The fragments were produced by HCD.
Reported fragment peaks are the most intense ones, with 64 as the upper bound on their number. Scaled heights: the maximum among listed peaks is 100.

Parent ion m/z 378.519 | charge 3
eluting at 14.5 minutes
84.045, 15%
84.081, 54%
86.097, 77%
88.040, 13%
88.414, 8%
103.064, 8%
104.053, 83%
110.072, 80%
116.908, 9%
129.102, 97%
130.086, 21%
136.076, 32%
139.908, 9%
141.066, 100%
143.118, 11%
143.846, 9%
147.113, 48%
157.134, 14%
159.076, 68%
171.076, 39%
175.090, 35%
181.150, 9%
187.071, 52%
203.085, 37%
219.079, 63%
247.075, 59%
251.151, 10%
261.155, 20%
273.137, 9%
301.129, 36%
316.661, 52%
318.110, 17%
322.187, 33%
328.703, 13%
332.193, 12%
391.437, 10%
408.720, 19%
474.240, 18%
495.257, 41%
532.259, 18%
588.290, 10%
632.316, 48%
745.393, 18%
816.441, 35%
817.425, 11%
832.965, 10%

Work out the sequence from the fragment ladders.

The precursor is at m/z 378.519, its charge is 3+, and its neutral mass is 1132.535 Da.

Here is the y series, read from the C-terminus and starting from water plus a proton (19.018):
y1 147.113: +128.095 = K
y2 261.155: +114.042 = N
y3 332.193: +71.038 = A
y4 495.257: +163.064 = Y
y5 632.316: +137.059 = H
y6 745.393: +113.077 = L/I
y7 816.441: +71.048 = A
MH+ exceeds the last y ion by 317.10, corresponding to maybe M + W; order not shown

From the N-terminus, the b series, with one proton (1.007) as its origin:
b ion 187.071: +186.064 = maybe W, or A + D, or E + G; order not shown
b ion 318.110: +131.039 = M

Putting the steps together: [186.064 Da]MALHYANK. This is not a full sequence. Mass does not tell L from I, so L stands for either.

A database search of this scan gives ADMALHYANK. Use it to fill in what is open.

- AD: calculated 186.064, observed 186.064
Total: 1132.534 Da calculated, 1132.535 Da from the precursor.

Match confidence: confident, 99%
Marked peaks:
84.081  immonium K-NH3
86.097  immonium L/I
88.040  immonium D
104.053  immonium M
110.072  immonium H
129.102  y1-H2O
130.086  y1-NH3
136.076  immonium Y
147.113  y1
159.076  a2
175.090  MA-CO internal
187.071  b2
203.085  MA internal
219.079  DM-CO internal
247.075  DM internal
251.151  LH internal
261.155  y2
273.137  HY-CO internal
301.129  HY internal
316.661  y5(2+)
318.110  b3
322.187  ALH internal
332.193  y3
408.720  y7(2+)
474.240  y8(2+)
495.257  y4
632.316  y5
745.393  y6
816.441  y7